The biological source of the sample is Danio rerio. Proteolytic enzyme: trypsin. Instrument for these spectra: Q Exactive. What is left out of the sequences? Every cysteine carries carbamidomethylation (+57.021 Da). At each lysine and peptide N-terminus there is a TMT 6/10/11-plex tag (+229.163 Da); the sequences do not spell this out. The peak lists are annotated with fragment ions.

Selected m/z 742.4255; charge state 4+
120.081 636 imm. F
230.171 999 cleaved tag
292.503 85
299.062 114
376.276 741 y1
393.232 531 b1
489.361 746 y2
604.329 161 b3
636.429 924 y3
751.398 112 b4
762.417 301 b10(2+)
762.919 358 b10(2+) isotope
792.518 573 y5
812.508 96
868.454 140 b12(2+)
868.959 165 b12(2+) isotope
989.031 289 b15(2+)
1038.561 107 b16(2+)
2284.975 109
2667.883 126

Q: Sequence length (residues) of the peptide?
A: 22 residues in total.

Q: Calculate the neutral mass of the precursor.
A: Computed: 2965.673 Da. Method: (m/z − 1.00728) × 4.

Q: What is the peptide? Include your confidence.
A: {"YPNFGEAASKPDGLAVVGVFLK": "99%"}